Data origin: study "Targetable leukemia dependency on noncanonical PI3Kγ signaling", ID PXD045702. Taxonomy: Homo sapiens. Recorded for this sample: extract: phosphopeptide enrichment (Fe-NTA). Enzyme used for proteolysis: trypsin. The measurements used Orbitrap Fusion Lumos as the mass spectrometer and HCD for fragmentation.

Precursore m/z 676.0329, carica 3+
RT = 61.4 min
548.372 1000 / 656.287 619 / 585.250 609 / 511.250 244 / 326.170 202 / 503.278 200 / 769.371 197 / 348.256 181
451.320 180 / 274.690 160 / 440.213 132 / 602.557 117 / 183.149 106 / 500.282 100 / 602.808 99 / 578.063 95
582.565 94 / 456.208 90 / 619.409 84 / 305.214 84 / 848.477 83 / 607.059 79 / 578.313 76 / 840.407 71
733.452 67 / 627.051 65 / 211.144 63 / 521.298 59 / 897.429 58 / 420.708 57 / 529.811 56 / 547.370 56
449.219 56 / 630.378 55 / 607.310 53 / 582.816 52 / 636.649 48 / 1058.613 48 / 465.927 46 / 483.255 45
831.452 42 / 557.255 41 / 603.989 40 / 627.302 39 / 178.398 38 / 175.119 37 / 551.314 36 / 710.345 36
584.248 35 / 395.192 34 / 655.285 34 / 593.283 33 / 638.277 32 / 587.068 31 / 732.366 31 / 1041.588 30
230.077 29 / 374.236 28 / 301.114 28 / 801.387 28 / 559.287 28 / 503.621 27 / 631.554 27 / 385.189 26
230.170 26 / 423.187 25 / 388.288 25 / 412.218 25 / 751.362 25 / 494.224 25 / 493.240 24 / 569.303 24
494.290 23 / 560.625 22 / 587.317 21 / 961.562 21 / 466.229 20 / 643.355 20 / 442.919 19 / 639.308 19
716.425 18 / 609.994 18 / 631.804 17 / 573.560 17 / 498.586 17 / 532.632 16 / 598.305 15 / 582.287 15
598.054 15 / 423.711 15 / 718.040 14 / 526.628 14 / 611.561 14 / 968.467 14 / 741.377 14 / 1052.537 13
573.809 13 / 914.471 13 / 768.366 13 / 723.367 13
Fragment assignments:
  451.320 y1 +K[TMTpro]
  548.372 y2 +P
  274.690 y2^2+
  619.409 y3 +A
  733.452 y4 +N
  848.477 y5 +D
  961.562 y6 +L
  1058.613 y7 +P
  529.811 y7^2+
  456.208 b1 +[TMTpro]-C[Trioxidation]
  585.250 b2 +E
  656.287 b3 +A
  769.371 b4 +L
  840.407 b5 +A
  897.429 b6 +G
  968.467 b7 +A
  716.425 y4-NH3
  831.452 y5-NH3
  1041.588 y7-NH3
  521.298 y7-NH3^2+
  638.277 b3-H2O
  751.362 b4-H2O
  557.255 a2
  741.377 a4
  183.149 PL-CO internal
  211.144 PL internal
  230.077 DN internal
  301.114 DNA internal
  326.170 PLD internal
  440.213 PLDN internal
  511.250 PLDNA internal
  305.214 whole tag
Top candidate: [TMTpro]-C[Trioxidation]EALAGAPLDNAPK[TMTpro] (prob. 0.90)
PTMs: a TMTpro tag on the N-terminus, trioxidation on C1 and a TMTpro tag on K14
Monoisotopic mass: 2025.0698 Da
Mass error: +3.5 ppm
Explained intensity: 62%
Backbone bonds with an ion: 13 of 13
Order taken from the database: none